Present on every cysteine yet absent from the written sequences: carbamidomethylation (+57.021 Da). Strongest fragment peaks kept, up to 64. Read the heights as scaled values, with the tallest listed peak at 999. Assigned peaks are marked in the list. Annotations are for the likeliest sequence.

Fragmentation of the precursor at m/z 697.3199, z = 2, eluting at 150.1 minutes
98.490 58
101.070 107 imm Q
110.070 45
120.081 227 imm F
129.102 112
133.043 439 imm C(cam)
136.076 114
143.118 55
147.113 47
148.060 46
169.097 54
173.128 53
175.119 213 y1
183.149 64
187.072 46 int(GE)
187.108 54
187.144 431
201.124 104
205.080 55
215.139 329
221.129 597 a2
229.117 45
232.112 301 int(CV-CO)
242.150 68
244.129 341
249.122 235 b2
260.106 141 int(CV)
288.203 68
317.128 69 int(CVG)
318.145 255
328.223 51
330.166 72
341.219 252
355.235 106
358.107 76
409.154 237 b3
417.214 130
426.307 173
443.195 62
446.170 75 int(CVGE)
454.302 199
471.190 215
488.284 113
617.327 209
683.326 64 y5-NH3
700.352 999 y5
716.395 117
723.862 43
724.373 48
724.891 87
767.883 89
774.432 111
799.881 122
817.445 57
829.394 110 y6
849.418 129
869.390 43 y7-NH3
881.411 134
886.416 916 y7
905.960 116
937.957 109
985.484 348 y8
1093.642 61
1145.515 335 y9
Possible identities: {"TFCVGEPWNQR": "very strong, 99%"}
Calculated mass: 1392.6245 Da; Mass error: +0.6 ppm; Matched intensity: 51%; Bonds covered: 6 of 10; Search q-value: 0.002; Order not fixed by the main ion series: T1-F2, P7-Q10

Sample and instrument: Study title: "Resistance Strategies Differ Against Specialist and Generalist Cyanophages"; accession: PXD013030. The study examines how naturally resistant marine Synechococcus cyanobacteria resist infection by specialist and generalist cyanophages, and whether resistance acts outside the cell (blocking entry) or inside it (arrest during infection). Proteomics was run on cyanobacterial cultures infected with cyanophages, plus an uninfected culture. Proteins were digested with trypsin. Acquisition details: instrument Q Exactive, fragmentation HCD.